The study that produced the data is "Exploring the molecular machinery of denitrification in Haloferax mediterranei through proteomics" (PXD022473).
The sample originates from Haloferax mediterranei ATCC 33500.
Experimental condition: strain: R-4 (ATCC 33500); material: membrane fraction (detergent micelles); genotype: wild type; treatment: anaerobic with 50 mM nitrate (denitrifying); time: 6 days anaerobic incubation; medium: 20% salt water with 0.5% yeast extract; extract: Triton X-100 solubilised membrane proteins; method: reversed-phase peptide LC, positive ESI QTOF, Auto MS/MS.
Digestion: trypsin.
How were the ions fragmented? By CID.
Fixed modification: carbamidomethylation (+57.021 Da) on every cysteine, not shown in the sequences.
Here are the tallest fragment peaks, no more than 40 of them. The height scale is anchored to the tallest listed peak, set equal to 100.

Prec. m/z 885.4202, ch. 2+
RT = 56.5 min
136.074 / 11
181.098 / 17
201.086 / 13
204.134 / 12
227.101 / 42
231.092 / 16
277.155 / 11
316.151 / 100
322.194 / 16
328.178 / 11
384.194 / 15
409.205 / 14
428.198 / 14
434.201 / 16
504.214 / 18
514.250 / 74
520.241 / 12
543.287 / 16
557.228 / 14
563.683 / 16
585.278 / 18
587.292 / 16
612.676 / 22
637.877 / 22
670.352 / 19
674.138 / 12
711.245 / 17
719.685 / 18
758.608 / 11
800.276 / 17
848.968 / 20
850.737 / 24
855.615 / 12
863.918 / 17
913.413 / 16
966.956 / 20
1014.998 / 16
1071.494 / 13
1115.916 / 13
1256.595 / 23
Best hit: IEQ(+0.98)AELTAGAEAAPTPEA
Probability correct: 45%
Measured neutral mass: 1768.826 Da
Matched peaks: [(316.151, "y3"), (514.250, "y5"), (585.278, "y6"), (913.413, "y10"), (1256.595, "b13"), (201.086, "y2-H2O")]